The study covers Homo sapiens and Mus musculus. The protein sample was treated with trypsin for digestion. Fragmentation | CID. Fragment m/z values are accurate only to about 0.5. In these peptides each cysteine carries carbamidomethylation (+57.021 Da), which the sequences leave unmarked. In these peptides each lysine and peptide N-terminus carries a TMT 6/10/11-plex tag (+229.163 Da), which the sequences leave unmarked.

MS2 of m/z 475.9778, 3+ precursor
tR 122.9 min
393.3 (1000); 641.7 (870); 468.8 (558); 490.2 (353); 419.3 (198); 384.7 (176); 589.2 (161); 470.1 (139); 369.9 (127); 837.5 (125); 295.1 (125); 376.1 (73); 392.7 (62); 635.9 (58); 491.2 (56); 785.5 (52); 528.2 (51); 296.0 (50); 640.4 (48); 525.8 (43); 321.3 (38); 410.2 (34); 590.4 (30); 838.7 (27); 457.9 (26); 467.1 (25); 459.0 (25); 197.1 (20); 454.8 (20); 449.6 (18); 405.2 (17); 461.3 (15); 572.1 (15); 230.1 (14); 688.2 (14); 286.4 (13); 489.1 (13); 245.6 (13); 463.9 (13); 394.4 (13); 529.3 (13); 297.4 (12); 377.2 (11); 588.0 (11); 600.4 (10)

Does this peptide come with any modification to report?
No reportable modification.

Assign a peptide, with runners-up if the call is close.
NLAIPVVNK - 99%

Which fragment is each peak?
- 295.1: y3²⁺
- 321.3: b4²⁺
- 369.9: b5²⁺
- 376.1: y1
- 377.2: y1 isotope
- 384.7: y5-NH3²⁺ or y5-H2O²⁺
- 393.3: y5²⁺
- 410.2: b6-H2O²⁺
- 419.3: b6²⁺
- 468.8: b7²⁺
- 490.2: y2
- 491.2: y2 isotope
- 525.8: b8²⁺
- 528.2: b3
- 529.3: b3 isotope
- 589.2: y3
- 785.5: y5
- 837.5: b6
- 838.7: b6 isotope